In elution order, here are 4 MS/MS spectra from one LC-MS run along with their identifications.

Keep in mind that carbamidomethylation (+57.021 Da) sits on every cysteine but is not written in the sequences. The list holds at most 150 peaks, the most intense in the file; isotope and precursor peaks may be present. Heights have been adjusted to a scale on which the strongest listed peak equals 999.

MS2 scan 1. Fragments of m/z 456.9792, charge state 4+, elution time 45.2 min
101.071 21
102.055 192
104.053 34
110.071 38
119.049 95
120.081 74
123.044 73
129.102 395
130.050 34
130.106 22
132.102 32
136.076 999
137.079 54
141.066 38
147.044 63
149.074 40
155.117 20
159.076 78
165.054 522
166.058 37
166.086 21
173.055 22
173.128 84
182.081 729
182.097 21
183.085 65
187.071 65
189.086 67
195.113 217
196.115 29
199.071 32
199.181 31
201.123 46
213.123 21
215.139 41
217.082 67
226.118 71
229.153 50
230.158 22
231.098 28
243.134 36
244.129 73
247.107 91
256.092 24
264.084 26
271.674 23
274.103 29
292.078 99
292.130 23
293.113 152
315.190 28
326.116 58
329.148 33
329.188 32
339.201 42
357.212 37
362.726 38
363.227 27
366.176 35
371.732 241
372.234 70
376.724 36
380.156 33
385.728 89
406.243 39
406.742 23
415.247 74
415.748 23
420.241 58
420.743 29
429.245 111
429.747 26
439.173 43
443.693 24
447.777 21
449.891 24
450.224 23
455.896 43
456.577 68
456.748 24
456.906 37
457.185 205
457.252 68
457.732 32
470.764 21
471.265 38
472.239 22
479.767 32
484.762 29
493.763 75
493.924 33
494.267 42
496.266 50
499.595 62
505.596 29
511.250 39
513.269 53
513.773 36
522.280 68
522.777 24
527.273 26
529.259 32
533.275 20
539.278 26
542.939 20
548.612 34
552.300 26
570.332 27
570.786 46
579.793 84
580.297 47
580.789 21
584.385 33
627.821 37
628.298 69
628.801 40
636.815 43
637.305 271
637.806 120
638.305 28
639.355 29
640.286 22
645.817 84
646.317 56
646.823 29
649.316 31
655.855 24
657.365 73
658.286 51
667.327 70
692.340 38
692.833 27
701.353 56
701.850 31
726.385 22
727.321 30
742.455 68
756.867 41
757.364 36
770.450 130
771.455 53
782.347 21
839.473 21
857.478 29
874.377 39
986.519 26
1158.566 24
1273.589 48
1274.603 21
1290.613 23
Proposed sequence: GEKRVSISEGDDKIEY, 0.99
Matched intensity: 53%
Taxon: Homo sapiens
Neutral mass: 1823.888 Da
Annotated peaks: y1 182.081; y4 552.300; y5 667.327; y6 782.347; b2 187.071; b4 471.265; b5 570.332; b6 657.365; b6(2+) 329.188; b7 770.450; b7(2+) 385.728; b8 857.478; b8(2+) 429.245; b9 986.519; b9(2+) 493.763; b10(2+) 522.280; b11 1158.566; b11(2+) 579.793; b12 1273.589; b12(2+) 637.305; b13(2+) 701.353; b14(3+) 505.596; b15(3+) 548.612; y2-H2O 293.113; y5-H2O 649.316; b6-H2O 639.355; b7-H2O(2+) 376.724; b8-H2O 839.473; b8-H2O(2+) 420.241; b9-H2O(2+) 484.762; b10-H2O(2+) 513.269; b11-H2O(2+) 570.786; b12-H2O(2+) 628.298; b13-H2O(2+) 692.340; b13-NH3(2+) 692.833; a2 159.076; a7 742.455; int(GD) 173.055; int(SI-CO) 173.128; int(SE-CO) 189.086; int(SE-H2O) 199.071; int(SI) 201.123; int(IE-CO) 215.139; int(SE) 217.082; int(IE) 243.134; int(DK) 244.129; int(SEG-H2O) 256.092; int(SEG) 274.103; int(DKI) 357.212; int(DDKI) 472.239; imm. E 102.055; imm. Y 136.076; imm. Y M+1 137.079; y1 M+1 183.085; b8-H2O(2+) M+1 420.743; b8(2+) M+1 429.747; b9(2+) M+1 494.267; b10-H2O(2+) M+1 513.773; b10(2+) M+1 522.777; b11(2+) M+1 580.297; b12-H2O(2+) M+1 628.801; b12(2+) M+1 637.806; b12(2+) M+2 638.305; b13(2+) M+1 701.850; b7 M+1 771.455; b12 M+1 1274.603

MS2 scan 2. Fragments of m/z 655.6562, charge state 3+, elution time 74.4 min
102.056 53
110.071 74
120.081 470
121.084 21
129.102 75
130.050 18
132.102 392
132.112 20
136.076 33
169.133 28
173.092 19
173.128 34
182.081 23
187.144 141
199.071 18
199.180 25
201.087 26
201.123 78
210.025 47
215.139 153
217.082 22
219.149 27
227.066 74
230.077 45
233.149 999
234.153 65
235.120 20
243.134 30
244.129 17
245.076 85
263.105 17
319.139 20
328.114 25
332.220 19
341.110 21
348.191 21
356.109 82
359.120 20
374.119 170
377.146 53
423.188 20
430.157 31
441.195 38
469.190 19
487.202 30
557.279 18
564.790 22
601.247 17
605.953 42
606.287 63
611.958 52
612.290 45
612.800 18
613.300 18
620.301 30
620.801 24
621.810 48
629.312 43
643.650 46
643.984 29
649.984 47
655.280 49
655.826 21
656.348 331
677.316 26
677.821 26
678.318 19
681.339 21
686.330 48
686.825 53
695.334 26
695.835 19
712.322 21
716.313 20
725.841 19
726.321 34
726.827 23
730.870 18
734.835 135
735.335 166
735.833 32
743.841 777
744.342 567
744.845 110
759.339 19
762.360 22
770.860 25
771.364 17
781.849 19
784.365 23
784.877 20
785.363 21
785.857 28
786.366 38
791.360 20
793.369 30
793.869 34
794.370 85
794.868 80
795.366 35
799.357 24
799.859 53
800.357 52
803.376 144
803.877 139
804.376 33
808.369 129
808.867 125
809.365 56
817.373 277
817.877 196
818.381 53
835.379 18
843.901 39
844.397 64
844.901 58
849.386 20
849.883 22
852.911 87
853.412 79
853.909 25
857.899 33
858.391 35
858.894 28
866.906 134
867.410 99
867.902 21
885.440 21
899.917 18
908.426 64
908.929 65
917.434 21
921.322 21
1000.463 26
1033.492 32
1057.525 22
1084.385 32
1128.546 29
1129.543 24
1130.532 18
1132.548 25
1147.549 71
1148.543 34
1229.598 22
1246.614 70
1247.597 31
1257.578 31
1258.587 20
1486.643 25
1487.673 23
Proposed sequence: EDEINKRTAAENDFVTL, 0.99
Matched intensity: 64%
Taxon: Homo sapiens
Neutral mass: 1963.947 Da
Annotated peaks: y1 132.102; y2 233.149; y3 332.220; y8 908.426; b2 245.076; b3 374.119; b4 487.202; b5 601.247; b7 885.440; b9 1057.525; b10(2+) 564.790; b11(2+) 629.312; b12(2+) 686.330; b13(2+) 743.841; b14(2+) 817.373; b15(2+) 866.906; b16(2+) 917.434; y2-H2O 215.139; y13-H2O(2+) 730.870; b2-H2O 227.066; b3-H2O 356.109; b4-H2O 469.190; b6-NH3 712.322; b11-H2O(2+) 620.301; b12-H2O(2+) 677.316; b12-NH3(2+) 677.821; b13-H2O(2+) 734.835; b13-NH3(2+) 735.335; b14-H2O(2+) 808.369; b15-H2O(2+) 857.899; a1 102.056; a2 217.082; p-NH3(3+) 649.984; int(TA) 173.092; int(VT-CO) 173.128; int(AE) 201.087; int(VT) 201.123; int(ND) 230.077; int(EI) 243.134; int(TAA) 244.129; int(DF) 263.105; int(END-H2O) 341.110; int(FVT) 348.191; int(END) 359.120; int(NDF) 377.146; int(AEND) 430.157; imm. F 120.081; imm. F M+1 121.084; y2 M+1 234.153; b11-H2O(2+) M+1 620.801; b12-NH3(2+) M+1 678.318; b12(2+) M+1 686.825; b13-NH3(2+) M+1 735.833; b13(2+) M+1 744.342; b13(2+) M+2 744.845; b14-H2O(2+) M+1 808.867; b14-H2O(2+) M+2 809.365; b14(2+) M+1 817.877; b14(2+) M+2 818.381; b15(2+) M+1 867.410

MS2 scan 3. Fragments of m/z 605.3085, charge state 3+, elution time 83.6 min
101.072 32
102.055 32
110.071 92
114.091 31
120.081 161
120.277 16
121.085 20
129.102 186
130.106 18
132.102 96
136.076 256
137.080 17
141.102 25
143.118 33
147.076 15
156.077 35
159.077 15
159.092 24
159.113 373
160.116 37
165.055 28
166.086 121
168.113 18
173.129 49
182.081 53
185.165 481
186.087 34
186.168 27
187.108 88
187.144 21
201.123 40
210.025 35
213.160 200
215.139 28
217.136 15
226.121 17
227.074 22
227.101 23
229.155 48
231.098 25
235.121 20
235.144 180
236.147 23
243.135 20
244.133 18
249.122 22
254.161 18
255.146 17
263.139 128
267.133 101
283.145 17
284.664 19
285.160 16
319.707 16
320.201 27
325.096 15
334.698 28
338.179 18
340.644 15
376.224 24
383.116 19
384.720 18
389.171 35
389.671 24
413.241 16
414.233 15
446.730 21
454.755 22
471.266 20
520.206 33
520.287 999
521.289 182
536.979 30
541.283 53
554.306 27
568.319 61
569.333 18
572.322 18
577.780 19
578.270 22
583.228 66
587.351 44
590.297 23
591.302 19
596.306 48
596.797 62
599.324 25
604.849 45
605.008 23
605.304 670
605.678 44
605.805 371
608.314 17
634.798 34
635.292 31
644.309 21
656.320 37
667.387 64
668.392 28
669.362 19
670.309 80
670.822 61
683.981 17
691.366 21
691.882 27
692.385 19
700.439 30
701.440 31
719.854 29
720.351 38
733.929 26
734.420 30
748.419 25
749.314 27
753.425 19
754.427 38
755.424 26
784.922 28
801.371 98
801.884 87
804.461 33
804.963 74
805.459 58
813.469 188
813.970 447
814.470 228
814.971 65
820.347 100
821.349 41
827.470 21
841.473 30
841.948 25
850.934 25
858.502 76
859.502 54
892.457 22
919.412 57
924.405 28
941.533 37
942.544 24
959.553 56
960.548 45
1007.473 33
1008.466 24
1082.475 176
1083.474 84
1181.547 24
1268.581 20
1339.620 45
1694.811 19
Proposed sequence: LVYVANFDEKDPRTF, 0.99
Matched intensity: 38%
Taxon: Homo sapiens
Neutral mass: 1812.904 Da
Annotated peaks: y1 166.086; y2 267.133; y4 520.287; y7 892.457; y7(2+) 446.730; y8 1007.473; y9(2+) 577.780; y10 1268.581; y10(2+) 634.798; y11 1339.620; y11(2+) 670.309; y12(2+) 719.854; y13(2+) 801.371; y14(2+) 850.934; b2 213.160; b3 376.224; b10(2+) 590.297; y2-H2O 249.122; a2 185.165; p(3+) 605.304; imm. E 102.055; imm. F 120.081; imm. Y 136.076; imm. F M+1 121.085; imm. Y M+1 137.080; a2 M+1 186.168; y4 M+1 521.289; y12(2+) M+1 720.351
Likely co-fragmented peptide: SVPGRGTVVTGTLERGIL, 3+, precursor 604.68. Ions: y1 132.102; b2 187.108; b6 554.306; y5 587.351; y6 700.439; y8 858.502; y9 959.553

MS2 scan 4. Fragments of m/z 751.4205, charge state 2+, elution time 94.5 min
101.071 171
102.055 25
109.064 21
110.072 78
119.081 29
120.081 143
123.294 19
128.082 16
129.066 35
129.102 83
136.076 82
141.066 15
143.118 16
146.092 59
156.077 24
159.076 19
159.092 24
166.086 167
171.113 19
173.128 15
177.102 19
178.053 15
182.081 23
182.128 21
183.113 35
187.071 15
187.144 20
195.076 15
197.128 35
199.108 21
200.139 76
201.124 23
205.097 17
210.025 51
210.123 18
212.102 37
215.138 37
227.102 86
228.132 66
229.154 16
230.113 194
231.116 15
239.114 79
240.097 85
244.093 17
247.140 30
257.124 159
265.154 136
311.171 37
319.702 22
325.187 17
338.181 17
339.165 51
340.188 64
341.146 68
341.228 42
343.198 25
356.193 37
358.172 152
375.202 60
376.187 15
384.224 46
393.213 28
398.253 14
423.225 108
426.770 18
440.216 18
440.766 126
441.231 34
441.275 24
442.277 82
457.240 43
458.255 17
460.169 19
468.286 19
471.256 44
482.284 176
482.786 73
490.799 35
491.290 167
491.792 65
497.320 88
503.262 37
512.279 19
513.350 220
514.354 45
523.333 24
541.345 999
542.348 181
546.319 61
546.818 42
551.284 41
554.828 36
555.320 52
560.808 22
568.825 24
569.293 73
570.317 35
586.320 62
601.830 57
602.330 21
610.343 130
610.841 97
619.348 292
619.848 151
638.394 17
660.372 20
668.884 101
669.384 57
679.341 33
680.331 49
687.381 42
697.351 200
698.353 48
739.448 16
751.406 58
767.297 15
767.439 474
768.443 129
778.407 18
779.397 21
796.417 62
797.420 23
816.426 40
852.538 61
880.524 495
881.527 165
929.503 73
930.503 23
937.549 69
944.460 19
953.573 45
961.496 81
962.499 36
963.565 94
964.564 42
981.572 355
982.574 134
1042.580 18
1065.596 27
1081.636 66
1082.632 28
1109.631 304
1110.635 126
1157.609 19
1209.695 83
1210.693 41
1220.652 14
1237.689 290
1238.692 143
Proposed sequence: RALTVPELTQQVF, 0.99
Matched intensity: 78%
Taxon: Homo sapiens
Neutral mass: 1500.826 Da
Annotated peaks: y1 166.086; y2 265.154; y3 393.213; y8 961.496; b3 341.228; b4 442.277; b5 541.345; b6 638.394; b6(2+) 319.702; b7 767.439; b7(2+) 384.224; b8 880.524; b8(2+) 440.766; b9 981.572; b9(2+) 491.290; b10 1109.631; b10(2+) 555.320; b11 1237.689; b11(2+) 619.348; b12(2+) 668.884; y3-H2O 375.202; y3-NH3 376.187; y4-H2O 503.262; b5-H2O 523.333; b9-H2O 963.565; b9-H2O(2+) 482.284; b10-H2O(2+) 546.319; b11-NH3 1220.652; b11-H2O(2+) 610.343; b12-NH3(2+) 660.372; a5 513.350; a7 739.448; a9 953.573; a10 1081.636; a11 1209.695; int(TV-CO) 173.128; int(TV-H2O) 183.113; int(LT-CO) 187.144; int(VP) 197.128; int(PE-CO) 199.108; int(QV-CO) 200.139; int(TV) 201.124; int(TQ-H2O) 212.102; int(LT) 215.138; int(PE) 227.102; int(QV) 228.132; int(TQ) 230.113; int(QQ) 257.124; int(LTQ-H2O) 325.187; int(PEL) 340.188; int(LTQ) 343.198; int(QQV) 356.193; int(TQQ) 358.172; int(PELT) 441.231; int(TQQV) 457.240; int(LTQQ) 471.256; int(PELTQ) 569.293; int(PELTQQ) 697.351; imm. Q 101.071; imm. E 102.055; imm. F 120.081; int(TQ) M+1 231.116; b9-H2O(2+) M+1 482.786; b9(2+) M+1 491.792; a5 M+1 514.354; b5 M+1 542.348; b10-H2O(2+) M+1 546.818; b11-H2O(2+) M+1 610.841; b11(2+) M+1 619.848; b12(2+) M+1 669.384; int(PELTQQ) M+1 698.353; b7 M+1 768.443; b8 M+1 881.527; y8 M+1 962.499; b9-H2O M+1 964.564; b9 M+1 982.574; a10 M+1 1082.632; b10 M+1 1110.635; a11 M+1 1210.693; b11 M+1 1238.692

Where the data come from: Organism: Homo sapiens. Recorded for this sample: material: prefrontal cortex, sarkosyl-insoluble filament extract; clinical group: FTLD-TDP type C; extract: sarkosyl-insoluble, chymotrypsin digest; fraction: 1. The peptides result from digestion with chymotrypsin. Instrument used: Q Exactive Plus. Fragmentation used: HCD.